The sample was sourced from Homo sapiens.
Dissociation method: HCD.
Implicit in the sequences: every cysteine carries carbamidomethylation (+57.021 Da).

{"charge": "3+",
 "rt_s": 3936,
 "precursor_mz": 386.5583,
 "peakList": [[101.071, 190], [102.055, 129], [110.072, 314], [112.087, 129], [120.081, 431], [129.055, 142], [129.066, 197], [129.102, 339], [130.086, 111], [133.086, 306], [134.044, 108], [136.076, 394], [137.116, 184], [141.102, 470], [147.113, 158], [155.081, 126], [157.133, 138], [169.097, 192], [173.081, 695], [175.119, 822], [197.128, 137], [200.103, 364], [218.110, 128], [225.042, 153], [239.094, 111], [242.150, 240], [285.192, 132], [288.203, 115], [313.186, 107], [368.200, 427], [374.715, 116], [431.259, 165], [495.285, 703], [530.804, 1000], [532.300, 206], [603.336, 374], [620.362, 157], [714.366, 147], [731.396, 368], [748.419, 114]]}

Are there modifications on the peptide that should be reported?
Nope.

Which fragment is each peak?
175.119 -> y1 +R, 620.362 -> y5, 748.419 -> y6 +Q, 374.715 -> y6(2+), 431.259 -> y7(2+) +L, 495.285 -> y9(2+) +GA, 530.804 -> y10(2+) +A, 169.097 -> b2 +PA, 532.300 -> y4-NH3, 603.336 -> y5-NH3, 731.396 -> y6-NH3, 141.102 -> a2, 129.066 -> internal AG, 200.103 -> internal QA, 242.150 -> internal LQ, 313.186 -> internal ALQ, 101.071 -> imm Q, 112.087 -> imm R-NH3, 120.081 -> imm F

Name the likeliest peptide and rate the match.
PAGALQAAFRR, probability 99%

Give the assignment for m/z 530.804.
m/z 530.804 is identified as y10(2+), representing the last 10 residues (AGALQAAFRR), charge 2+.

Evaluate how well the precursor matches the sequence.
With a calculated m/z of 386.5561, the error comes to +5.6 ppm.

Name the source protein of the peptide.
Tapasin (TAPBP, O15533), residues 71 to 81.